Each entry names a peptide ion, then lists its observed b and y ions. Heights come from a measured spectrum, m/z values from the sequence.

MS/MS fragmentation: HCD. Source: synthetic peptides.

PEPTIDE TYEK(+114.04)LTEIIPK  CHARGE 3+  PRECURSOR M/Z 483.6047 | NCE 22
700.424|100 <y6>
244.166|96 <y2>
592.848|92 <y9++>
599.376|89 <y5>
470.334|57 <y4>
265.118|54 <b2>
350.716|35 <y6++>
749.383|33 <b5>
357.250|31 <y3>
425.719|31 <b6++>
375.195|29 <b5++>
674.380|29 <y10++>
528.327|21 <y8++>
490.240|16 <b7++>
813.508|16 <y7>
979.473|15 <b7>
636.299|14 <b4>
394.161|12 <b3>
318.653|11 <b4++>
1092.557|11 <b8>
850.430|10 <b6>
546.782|9 <b8++>
147.113|5 <y1>
407.258|5 <y7++>
235.670|4 <y4++>
300.192|3 <y5++>
603.324|3 <b9++>

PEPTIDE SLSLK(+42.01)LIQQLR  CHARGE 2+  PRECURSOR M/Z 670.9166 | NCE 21
570.859|100 <y9++>
544.320|80 <y4>
770.488|75 <y6>
657.404|64 <y5>
940.594|50 <y7>
571.345|45 <b5>
416.262|43 <y3>
175.119|41 <y1>
684.429|29 <b6>
1166.714|29 <b10>
527.343|28 <y8++>
797.513|28 <b7>
288.203|24 <y2>
1053.630|24 <b9>
1140.710|23 <y9>
925.572|18 <b8>
201.123|17 <b2>
470.801|13 <y7++>
288.155|11 <b3>
401.239|8 <b4>
627.401|2 <y10++>

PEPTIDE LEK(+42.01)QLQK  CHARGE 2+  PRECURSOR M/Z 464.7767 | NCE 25
686.420|100 <y5>
815.462|49 <y6>
243.134|37 <b2>
147.113|22 <y1>
516.314|16 <y4>
413.239|12 <b3>
541.298|12 <b4>
408.235|11 <y6++>
343.713|10 <y5++>
654.382|10 <b5>
275.171|9 <y2>
388.255|9 <y3>
782.441|8 <b6>

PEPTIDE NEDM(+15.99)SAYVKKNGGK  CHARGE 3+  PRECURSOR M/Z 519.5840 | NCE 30
657.330|100 <y12++>
631.389|61 <y6>
893.520|48 <y8>
730.457|44 <y7>
244.093|41 <b2>
526.298|34 <y10++>
261.156|32 <y3>
599.816|32 <y11++>
503.294|30 <y5>
721.851|26 <y13++>
964.557|23 <y9>
1051.589|23 <y10>
447.264|13 <y8++>
482.782|11 <y9++>

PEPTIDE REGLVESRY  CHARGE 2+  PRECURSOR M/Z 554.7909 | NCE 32
684.367|100 <b6>
425.214|90 <y3>
464.254|51 <b8++>
823.431|26 <y7>
952.473|21 <y8>
554.257|18 <y4>
771.400|16 <b7>
456.257|13 <b4>
182.081|12 <y1>
286.151|7 <b2>
653.325|6 <y5>
343.172|3 <b3>
766.409|3 <y6>

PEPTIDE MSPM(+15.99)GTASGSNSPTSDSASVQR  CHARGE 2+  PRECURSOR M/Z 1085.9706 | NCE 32
976.934|100 <y20++>
1047.506|43 <y10>
1479.667|21 <y15>
647.347|20 <y6>
1392.635|20 <y14>
1134.539|19 <y11>
1550.704|15 <y16>
303.178|10 <y2>
1335.614|10 <y13>
175.119|9 <y1>
489.278|9 <y4>
1248.582|9 <y12>
1708.773|7 <y18>
849.406|6 <y8>
762.374|5 <y7>
1020.450|5 <y21++>
402.246|3 <y3>
463.168|3 <b4>
560.315|2 <y5>
692.274|2 <b7>
1651.752|2 <y17>

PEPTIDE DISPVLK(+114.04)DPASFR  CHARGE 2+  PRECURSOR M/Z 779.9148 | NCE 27
622.343|100 <y10++>
665.859|47 <y11++>
577.309|41 <y5>
934.474|28 <y7>
1047.558|26 <y8>
1243.679|23 <y10>
692.336|22 <y6>
229.118|12 <b2>
524.283|9 <y8++>
316.150|7 <b3>
1146.627|7 <y9>
1330.711|7 <y11>
512.271|6 <b5>
625.356|5 <b6>
867.493|5 <b7>
982.520|5 <b8>
413.203|4 <b4>
175.119|3 <y1>
322.187|2 <y2>
409.219|2 <y3>
573.817|2 <y9++>
722.401|2 <y12++>

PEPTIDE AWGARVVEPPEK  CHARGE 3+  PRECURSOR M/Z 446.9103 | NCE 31
541.304|100 <y10++>
470.261|40 <y4>
634.343|18 <y11++>
147.113|13 <y1>
258.124|12 <b2>
373.208|11 <y3>
532.288|3 <b10++>
512.793|2 <y9++>
235.634|1 <y4++>
276.155|1 <y2>
599.304|1 <y5>
698.372|1 <y6>
797.440|1 <y7>

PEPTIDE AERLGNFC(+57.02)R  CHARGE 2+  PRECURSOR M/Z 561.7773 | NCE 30
461.737|100 <y7++>
766.366|78 <y6>
653.282|69 <y5>
175.119|51 <y1>
788.405|44 <b7>
357.188|37 <b3>
641.337|34 <b6>
948.436|32 <b8>
201.087|30 <b2>
596.261|7 <y4>
394.706|6 <b7++>
470.272|6 <b4>
482.218|6 <y3>
335.150|5 <y2>
527.294|5 <b5>

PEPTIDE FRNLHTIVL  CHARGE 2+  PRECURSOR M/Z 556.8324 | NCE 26
491.285|100 <b8++>
441.751|96 <b7++>
385.209|77 <b6++>
882.494|19 <b7>
231.170|17 <y2>
668.363|14 <b5>
769.410|12 <b6>
334.685|7 <b5++>
531.304|4 <b4>
445.302|2 <y4>
582.361|2 <y5>
981.563|2 <b8>
132.102|1 <y1>
344.254|1 <y3>

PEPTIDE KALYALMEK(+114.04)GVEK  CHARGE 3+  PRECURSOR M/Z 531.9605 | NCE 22
660.408|100 <b6>
547.324|63 <b5>
803.426|63 <y6>
467.737|50 <y7++>
432.245|45 <y4>
934.466|43 <y7>
674.383|41 <y5>
733.390|39 <y12++>
791.448|31 <b7>
724.384|27 <b12++>
147.113|24 <y1>
402.217|21 <y6++>
581.818|20 <b9++>
276.155|13 <y2>
337.695|13 <y5++>
524.279|13 <y8++>
697.871|13 <y11++>
920.491|13 <b8>
659.863|12 <b11++>
476.287|11 <b4>
641.329|7 <y10++>
559.797|6 <y9++>
313.223|5 <b3>
460.749|4 <b8++>
200.139|3 <b2>
330.708|3 <b6++>
375.224|3 <y3>
1047.550|3 <y8>

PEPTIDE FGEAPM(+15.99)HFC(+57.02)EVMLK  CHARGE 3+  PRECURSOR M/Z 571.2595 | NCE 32
654.301|100 <y10++>
205.097|63 <b2>
782.852|46 <y13++>
689.819|40 <y11++>
147.113|38 <y1>
260.197|33 <y2>
334.140|27 <b3>
532.257|26 <y8++>
1063.506|25 <y8>
926.447|24 <y7>
391.237|21 <y3>
779.379|17 <y6>
605.774|12 <y9++>
490.306|10 <y4>
754.341|8 <y12++>
405.177|7 <b4>
619.348|4 <y5>
1210.542|4 <y9>
1307.594|4 <y10>
611.736|3 <b10++>
786.324|3 <b7>

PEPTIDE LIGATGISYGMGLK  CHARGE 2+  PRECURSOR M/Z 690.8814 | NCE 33
1154.587|100 <y12>
755.376|54 <y7>
1026.529|44 <y10>
925.481|40 <y9>
284.197|33 <b3>
227.175|30 <b2>
505.280|25 <y5>
668.344|19 <y6>
868.460|14 <y8>
317.218|12 <y3>
448.259|10 <y4>
1097.566|10 <y11>
147.113|6 <y1>
355.234|4 <b4>
513.303|3 <b6>
1267.672|3 <y13>
260.197|2 <y2>

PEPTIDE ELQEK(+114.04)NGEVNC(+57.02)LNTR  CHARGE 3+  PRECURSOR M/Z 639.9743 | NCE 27
777.367|100 <y6>
663.324|45 <y5>
876.436|37 <y7>
503.294|33 <y4>
390.210|31 <y3>
709.844|17 <y11++>
1062.500|16 <y9>
774.365|14 <y12++>
838.394|14 <y13++>
389.187|9 <y6++>
1176.543|9 <y10>
243.134|8 <b2>
276.167|8 <y2>
500.235|7 <b4>
438.721|6 <y7++>
1005.478|6 <y8>
1042.480|6 <b8>
332.166|5 <y5++>
175.119|4 <y1>
371.193|4 <b3>
588.775|3 <y10++>
628.299|3 <b10++>
821.878|3 <b13++>
1141.548|3 <b9>
742.373|2 <b5>
894.937|2 <y14++>
531.753|1 <y9++>
571.278|1 <b9++>